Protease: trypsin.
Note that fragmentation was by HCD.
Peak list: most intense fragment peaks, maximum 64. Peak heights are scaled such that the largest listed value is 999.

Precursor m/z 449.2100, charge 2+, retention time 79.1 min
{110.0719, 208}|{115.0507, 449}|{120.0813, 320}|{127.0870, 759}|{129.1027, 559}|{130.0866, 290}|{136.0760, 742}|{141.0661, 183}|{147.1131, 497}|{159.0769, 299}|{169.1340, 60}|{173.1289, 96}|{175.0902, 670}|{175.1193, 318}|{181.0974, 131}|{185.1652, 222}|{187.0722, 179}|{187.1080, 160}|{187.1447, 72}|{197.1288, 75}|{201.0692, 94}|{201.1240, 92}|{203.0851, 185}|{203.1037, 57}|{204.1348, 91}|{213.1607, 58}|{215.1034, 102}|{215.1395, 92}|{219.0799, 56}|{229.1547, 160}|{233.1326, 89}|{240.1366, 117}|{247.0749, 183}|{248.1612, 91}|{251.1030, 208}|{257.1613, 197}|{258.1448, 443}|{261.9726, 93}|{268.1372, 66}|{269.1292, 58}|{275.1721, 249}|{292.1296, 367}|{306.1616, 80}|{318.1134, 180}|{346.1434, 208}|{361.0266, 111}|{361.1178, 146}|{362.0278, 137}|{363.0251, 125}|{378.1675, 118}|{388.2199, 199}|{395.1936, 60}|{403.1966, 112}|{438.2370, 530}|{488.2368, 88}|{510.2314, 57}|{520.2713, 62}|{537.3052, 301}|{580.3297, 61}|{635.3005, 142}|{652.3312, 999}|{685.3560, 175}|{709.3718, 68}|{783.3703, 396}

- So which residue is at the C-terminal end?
  K = lysine.

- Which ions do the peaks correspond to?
  b1 115.0507; y1-H2O 129.1027; y1-NH3 130.0866; imm(Y) 136.0760; y1 147.1131; y2-H2O 257.1613; y2-NH3 258.1448; y2 275.1721; internal-MDV 346.1434; b3 361.1178; internal-DVY 378.1675; y3 438.2370; y4-NH3 520.2713; y4 537.3052; y5-NH3 635.3005; y5 652.3312; y6 783.3703

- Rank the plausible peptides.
  [Carbamyl]-AMDVYQK, probability 0.99

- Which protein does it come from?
  Stress-induced-phosphoprotein 1 (STIP1, P31948), residues 447 to 453.

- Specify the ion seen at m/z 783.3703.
  m/z: 783.3703 | Ion: y6 | Description: the last 6 residues (MDVYQK), charge 1+

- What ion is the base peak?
  The ion y5 accounts for m/z 652.3312: the last 5 residues (DVYQK), charge 1+.

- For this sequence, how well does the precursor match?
  Compared with the calculated m/z (449.2104), the error amounts to -0.8 ppm.